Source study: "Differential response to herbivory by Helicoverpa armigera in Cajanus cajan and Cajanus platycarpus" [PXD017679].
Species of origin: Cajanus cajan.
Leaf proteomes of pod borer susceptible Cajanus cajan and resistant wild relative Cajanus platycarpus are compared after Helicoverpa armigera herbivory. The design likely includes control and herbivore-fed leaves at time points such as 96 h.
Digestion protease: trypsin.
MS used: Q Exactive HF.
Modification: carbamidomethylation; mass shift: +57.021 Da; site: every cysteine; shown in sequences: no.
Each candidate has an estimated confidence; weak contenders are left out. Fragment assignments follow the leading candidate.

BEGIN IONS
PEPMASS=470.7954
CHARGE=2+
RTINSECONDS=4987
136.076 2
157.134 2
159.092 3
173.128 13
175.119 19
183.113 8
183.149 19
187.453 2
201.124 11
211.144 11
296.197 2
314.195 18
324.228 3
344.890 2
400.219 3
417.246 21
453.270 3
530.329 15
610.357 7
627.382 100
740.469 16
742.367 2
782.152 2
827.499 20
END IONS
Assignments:
a2	173.128
y1	175.119
b2-H2O	183.113
internal LP-CO	183.149
b2	201.124
internal LP	211.144
b3-H2O	296.197
y5++	314.195
internal LPI	324.228
y3-NH3	400.219
y3	417.246
internal PILE	453.270
y4	530.329
y5-NH3	610.357
y5	627.382
y6	740.469
y7	827.499
Assignment: LSLPILER
Posterior probability: 0.99
PTMs: none
Chemical formula: C43H77N11O12
Mass error: +1.0 ppm
Intensity explained: 95%
Backbone bonds with an ion: 6 of 7